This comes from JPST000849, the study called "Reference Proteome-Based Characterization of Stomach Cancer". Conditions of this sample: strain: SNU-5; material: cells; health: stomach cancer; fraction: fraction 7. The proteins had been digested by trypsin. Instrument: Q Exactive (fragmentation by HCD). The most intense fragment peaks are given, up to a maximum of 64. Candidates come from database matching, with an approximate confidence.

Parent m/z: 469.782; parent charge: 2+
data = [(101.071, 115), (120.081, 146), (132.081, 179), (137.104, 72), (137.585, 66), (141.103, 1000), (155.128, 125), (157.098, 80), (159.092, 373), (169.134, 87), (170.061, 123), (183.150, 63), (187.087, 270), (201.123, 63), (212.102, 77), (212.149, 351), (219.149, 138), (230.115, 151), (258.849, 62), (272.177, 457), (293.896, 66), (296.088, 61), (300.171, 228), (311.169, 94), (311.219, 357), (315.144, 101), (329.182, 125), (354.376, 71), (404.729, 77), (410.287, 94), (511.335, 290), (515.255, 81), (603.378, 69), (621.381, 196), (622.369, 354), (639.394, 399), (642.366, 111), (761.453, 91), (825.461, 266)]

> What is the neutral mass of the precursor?
Neutral mass: 937.549 Da; formula: (m/z − 1.00728) × 2.

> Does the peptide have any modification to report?
Yes. To be listed: a heavy SILAC label on K8.

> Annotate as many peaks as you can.
155.13: y1, 212.15: y2, 311.22: y3, 410.29: y4, 511.34: y5, 639.39: y6, 825.46: y7, 300.17: b2, 621.38: y6-18, 622.37: y6-17, 404.73: y7-17^2+, 272.18: a2, 157.10: int. VG, 201.12: int. TV, 212.10: int. QT-18, 230.12: int. QT, 315.14: int. WQ, 329.18: int. QTV, 101.07: immonium Q, 159.09: immonium W

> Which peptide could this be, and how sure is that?
LWQTVVGK(+8.01) - 99%

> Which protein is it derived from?
Serine-threonine kinase receptor-associated protein (STRAP, Q9Y3F4), residues 291 to 298.

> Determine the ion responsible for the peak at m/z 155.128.
The m/z 155.128 peak is y1, meaning the last residue (K), charge 1+.

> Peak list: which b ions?
b2.